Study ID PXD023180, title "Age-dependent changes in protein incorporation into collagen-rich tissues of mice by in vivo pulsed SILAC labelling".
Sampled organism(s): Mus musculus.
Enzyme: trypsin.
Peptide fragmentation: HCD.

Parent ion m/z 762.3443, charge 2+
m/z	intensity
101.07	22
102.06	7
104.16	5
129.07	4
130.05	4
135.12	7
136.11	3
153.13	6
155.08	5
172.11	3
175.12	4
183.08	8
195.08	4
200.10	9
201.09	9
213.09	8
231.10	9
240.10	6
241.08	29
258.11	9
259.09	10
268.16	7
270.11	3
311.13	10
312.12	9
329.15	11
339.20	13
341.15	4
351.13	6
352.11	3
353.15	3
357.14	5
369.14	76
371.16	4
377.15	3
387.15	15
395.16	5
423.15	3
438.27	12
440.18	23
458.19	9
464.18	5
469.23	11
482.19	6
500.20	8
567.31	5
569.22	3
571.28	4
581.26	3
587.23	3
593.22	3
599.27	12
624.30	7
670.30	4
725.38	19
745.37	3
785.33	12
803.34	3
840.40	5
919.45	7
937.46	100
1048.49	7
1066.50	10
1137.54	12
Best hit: EEQAEPDGTEVADK[+6.0201] (99%)
Modified residues: a heavy SILAC label on K14; Elemental formula: C55[13C]6H96N16O29; Error: +0.7 ppm; Share of listed intensity explained: 83%; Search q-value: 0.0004; Order not fixed by the main ion series: G8-T9
Ions assigned:
153.13 y1
268.16 y2
339.20 y3
438.27 y4
567.31 y5
725.38 y7
840.40 y8
937.46 y9
469.23 y9^2+
1066.50 y10
1137.54 y11
259.09 b2
387.15 b3
458.19 b4
587.23 b5
135.12 y1-H2O
136.11 y1-NH3
919.45 y9-H2O
1048.49 y10-H2O
624.30 y12-H2O^2+
241.08 b2-H2O
369.14 b3-H2O
440.18 b4-H2O
569.22 b5-H2O
102.06 a1
231.10 a2
172.11 QA-CO internal
183.08 AE-H2O internal
200.10 QA internal
201.09 AE internal
213.09 PD internal
240.10 EQ-H2O internal
258.11 EQ internal
270.11 PDG internal
311.13 EQA-H2O internal
329.15 EQA internal
371.16 PDGT internal
500.20 PDGTE internal
599.27 PDGTEV internal
101.07 Imm-Q